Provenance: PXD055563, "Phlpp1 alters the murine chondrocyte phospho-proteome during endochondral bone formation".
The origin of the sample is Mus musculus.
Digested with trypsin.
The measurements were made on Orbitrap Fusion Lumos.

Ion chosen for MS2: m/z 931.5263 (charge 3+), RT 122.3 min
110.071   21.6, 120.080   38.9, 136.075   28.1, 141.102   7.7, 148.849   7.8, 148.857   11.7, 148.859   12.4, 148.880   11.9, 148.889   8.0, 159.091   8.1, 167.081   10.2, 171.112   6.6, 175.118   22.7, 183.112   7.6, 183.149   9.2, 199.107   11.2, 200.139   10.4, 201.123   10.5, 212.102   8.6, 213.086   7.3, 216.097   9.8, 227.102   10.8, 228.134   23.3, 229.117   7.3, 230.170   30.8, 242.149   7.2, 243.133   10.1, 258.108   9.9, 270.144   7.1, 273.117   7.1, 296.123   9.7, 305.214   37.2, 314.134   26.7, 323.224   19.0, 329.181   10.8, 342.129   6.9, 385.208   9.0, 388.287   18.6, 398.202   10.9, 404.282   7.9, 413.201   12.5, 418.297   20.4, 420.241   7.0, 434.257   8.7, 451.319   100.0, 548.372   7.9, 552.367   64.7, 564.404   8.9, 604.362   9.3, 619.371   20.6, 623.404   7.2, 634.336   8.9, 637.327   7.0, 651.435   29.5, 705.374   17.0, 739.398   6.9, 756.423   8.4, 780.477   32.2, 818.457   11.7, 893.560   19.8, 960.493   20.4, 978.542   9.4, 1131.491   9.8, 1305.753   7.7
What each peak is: {"451.319": "y1 +K[+304.2071]", "552.367": "y2 +T", "651.435": "y3 +V", "780.477": "y4 +E", "893.560": "y5 +L", "1305.753": "y9", "228.134": "b2 +LN", "329.181": "b3 +T", "756.423": "b7", "398.202": "b4-H2O", "739.398": "b7-NH3", "200.139": "a2", "296.123": "internal PTD-H2O", "314.134": "internal PTD", "413.201": "internal PTDV", "305.214": "whole tag"}
Candidate: LNTSIQVVLLSATM[+15.9949]PTDVLEVTK[+304.2071]
Posterior probability: 0.90
Theoretical neutral mass: 2791.5577 Da
Precursor mass error: -0.2 ppm
Intensity explained: 41%
Bonds covered: 9 of 22
Protein's organism: Mus musculus
Observed mass: 2791.557 Da
Order not shown by the fragments: L1-N2, S4-V7, V8-M14, P15-V18